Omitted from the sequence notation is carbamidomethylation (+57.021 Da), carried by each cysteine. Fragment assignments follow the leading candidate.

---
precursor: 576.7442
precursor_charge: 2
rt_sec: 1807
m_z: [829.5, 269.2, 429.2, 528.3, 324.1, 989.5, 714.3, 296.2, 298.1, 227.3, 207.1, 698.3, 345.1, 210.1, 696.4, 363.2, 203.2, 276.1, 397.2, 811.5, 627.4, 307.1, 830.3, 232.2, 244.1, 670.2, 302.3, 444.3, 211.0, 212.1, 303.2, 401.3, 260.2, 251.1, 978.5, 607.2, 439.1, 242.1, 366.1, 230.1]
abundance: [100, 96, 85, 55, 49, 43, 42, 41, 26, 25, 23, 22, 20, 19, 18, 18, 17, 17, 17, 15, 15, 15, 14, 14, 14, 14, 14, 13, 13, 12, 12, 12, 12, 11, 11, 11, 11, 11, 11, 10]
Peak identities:
* 269.2 = y(2)
* 429.2 = y(3)
* 528.3 = y(4)
* 627.4 = y(5)
* 714.3 = y(6)
* 829.5 = y(7)
* 989.5 = y(8)
* 324.1 = b(2)
* 439.1 = b(3)
* 251.1 = y(2)-H2O
* 696.4 = y(6)-H2O
* 607.2 = b(5)-H2O
* 296.2 = a(2)
* 830.3 = y(7) isotope
Assignment: YCDSVVCHI [firm]
Calculated monoisotopic mass: 1151.4740 Da; Mass error: -0.1 ppm; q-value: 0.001; Specificity: one end was not made by the enzyme; Order taken from the database: H8-I9

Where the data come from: Proteolytic enzyme: trypsin. Fragmentation was carried out by HCD. Fragment tolerance: 0.5 m/z.